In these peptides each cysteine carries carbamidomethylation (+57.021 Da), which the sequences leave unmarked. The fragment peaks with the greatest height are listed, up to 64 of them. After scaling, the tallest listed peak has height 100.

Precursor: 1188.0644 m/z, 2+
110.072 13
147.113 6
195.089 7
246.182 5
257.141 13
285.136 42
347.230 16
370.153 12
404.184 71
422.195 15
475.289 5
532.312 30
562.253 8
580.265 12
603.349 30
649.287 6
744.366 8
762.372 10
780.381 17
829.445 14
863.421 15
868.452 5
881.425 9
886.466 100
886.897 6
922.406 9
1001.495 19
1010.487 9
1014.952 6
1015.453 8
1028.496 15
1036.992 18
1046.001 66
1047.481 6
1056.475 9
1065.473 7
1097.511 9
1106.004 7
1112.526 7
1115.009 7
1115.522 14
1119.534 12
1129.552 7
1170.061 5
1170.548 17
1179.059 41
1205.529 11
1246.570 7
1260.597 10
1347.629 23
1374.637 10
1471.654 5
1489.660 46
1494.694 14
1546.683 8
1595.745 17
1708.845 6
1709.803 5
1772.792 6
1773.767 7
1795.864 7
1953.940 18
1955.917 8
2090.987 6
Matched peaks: 886.47 (y9+), 404.18 (b3-H2O+), 1046.00 (y20++), 1489.66 (b13+), 285.14 (b2+), 1179.06 (parent-H2O++), 532.31 (y5+), 603.35 (y6+), 1347.63 (y13+), 1001.50 (y10+), 1036.99 (y20-H2O++), 1953.94 (y19+), 780.38 (b7+), 1595.75 (y15+), 347.23 (y3+), 422.20 (b3+), 1028.50 (b9+), 863.42 (b8-H2O+), 1115.52 (b10+), 829.45 (y8+), 1494.69 (y14+), 110.07 (immonium H), 257.14 (a2+), 1119.53 (y21++), 580.27 (b5+), 1260.60 (y12+), 762.37 (b7-H2O+), 1374.64 (b12+), 1097.51 (b10-H2O+), 881.43 (b8+), 1056.48 (b20-H2O++), 1010.49 (b9-H2O+), 922.41 (b17++), 1015.45 (b19++ iso1), 1546.68 (b14+), 562.25 (b5-H2O+), 1246.57 (b11+), 1795.86 (y17+), 1129.55 (y11+), 1115.01 (b21++), 1065.47 (b20++), 1112.53 (y11-NH3+), 1106.00 (b21-H2O++), 195.09 (int HG), 147.11 (y1+), 2090.99 (y20+), 886.90 (b16++), 649.29 (b6-H2O+), 1014.95 (b19++), 1772.79 (b16+), 246.18 (y2+), 475.29 (y4+), 868.45 (y9-H2O+), 1471.65 (b13-H2O+)
Match: HFHGTSLTFSMQDGPEAGQTVK [99%]
Calculated mass: 2374.1012 Da
Error: +5.5 ppm
Cleavages seen: 18 of 21
Taxon: Homo sapiens
Order taken from the database: G4-T5, S6-L7, P15-E16

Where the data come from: This sample is of Homo sapiens origin. Digestion: trypsin. These are HCD spectra.